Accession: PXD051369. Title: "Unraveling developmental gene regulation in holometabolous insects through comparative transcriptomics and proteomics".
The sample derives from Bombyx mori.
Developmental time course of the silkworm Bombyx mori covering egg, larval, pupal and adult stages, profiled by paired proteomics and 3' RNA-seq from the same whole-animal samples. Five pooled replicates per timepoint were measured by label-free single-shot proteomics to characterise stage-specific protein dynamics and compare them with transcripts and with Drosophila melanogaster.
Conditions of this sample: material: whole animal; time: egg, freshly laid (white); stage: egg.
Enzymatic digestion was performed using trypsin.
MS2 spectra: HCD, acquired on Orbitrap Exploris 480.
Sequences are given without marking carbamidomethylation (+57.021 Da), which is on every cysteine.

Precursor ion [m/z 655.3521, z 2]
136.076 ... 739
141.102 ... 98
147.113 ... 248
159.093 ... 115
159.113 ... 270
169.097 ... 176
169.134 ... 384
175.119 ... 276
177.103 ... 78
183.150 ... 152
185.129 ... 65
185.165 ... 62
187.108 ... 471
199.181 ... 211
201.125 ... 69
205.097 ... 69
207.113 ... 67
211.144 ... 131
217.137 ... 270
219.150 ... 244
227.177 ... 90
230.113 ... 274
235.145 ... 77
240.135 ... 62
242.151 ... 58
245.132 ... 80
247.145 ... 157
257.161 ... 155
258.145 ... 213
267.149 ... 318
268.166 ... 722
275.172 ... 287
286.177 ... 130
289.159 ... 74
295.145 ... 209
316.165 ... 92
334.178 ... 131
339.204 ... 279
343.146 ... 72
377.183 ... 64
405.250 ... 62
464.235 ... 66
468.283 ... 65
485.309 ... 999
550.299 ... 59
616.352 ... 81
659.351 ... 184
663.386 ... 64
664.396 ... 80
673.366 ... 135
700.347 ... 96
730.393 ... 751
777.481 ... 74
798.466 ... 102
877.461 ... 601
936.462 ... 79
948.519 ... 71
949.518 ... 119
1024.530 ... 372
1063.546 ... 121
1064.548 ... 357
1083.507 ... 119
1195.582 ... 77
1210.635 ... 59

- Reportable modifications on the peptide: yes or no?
  No, there is none to report.

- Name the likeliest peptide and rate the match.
  - VSVFFGGMPIQK (99%)

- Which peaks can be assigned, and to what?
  {"147.11": "y1", "159.11": "a2", "169.10": "b2-H2O", "177.10": "int FG-CO", "183.15": "int PI-CO", "187.11": "b2", "205.10": "int FG", "211.14": "int PI", "219.15": "int VF-CO", "242.15": "int IQ", "247.15": "int VF", "257.16": "y2-H2O", "258.15": "y2-NH3", "267.15": "int FF-CO", "268.17": "b3-H2O", "275.17": "y2", "286.18": "b3", "295.15": "int FF", "316.17": "int SVF-H2O", "334.18": "int SVF", "339.20": "int PIQ", "343.15": "int GGMP", "468.28": "y4-NH3", "485.31": "y4", "616.35": "y5", "673.37": "y6", "730.39": "y7", "877.46": "y8", "1024.53": "y9", "1210.64": "y11"}

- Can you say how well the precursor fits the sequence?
  The mass error is -0.3 ppm, as the calculated m/z is 655.3523.

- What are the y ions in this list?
  y1, y2, y4, y5, y6, y7, y8, y9 and y11.